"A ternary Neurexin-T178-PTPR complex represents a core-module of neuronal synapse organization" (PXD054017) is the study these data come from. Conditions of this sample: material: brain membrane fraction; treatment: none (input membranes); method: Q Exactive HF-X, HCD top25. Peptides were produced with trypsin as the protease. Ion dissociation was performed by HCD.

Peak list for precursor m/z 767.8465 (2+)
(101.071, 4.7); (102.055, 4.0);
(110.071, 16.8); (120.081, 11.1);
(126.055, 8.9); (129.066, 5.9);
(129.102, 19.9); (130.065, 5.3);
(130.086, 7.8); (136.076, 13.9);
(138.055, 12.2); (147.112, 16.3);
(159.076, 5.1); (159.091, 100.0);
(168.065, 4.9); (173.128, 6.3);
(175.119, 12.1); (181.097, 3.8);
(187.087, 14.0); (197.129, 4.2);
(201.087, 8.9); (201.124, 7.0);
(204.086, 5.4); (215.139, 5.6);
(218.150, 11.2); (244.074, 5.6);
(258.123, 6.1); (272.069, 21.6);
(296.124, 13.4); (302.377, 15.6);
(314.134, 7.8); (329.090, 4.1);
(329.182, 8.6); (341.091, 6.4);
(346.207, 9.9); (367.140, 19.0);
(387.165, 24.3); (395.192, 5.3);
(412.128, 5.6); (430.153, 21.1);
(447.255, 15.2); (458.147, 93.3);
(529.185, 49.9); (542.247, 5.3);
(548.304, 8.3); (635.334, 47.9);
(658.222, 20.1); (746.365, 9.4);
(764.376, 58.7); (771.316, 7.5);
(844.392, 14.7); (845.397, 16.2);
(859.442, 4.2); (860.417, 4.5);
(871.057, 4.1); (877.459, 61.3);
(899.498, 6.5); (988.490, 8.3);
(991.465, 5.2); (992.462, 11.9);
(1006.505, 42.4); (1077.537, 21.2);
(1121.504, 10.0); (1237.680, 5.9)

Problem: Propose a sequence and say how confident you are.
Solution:
#1 (pyro)-QC(cam)WAELESTTQAK 99%

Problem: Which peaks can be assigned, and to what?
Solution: immonium Q (101.071), immonium E (102.055), y1-H2O (129.102), y1-NH3 (130.086), y1 (147.112), immonium W (159.091), internal-AE (201.087), y2-NH3 (201.124), y2 (218.150), a2 (244.074), internal-WA (258.123), b2 (272.069), y3-NH3 (329.182), y3 (346.207), internal-WAE (387.165), a3 (430.153), y4 (447.255), b3 (458.147), b4 (529.185), y5 (548.304), y6 (635.334), b5 (658.222), y7-H2O (746.365), y7 (764.376), b6 (771.316), y8-H2O (859.442), y8 (877.459), y9-H2O (988.490), y9 (1006.505), y10 (1077.537)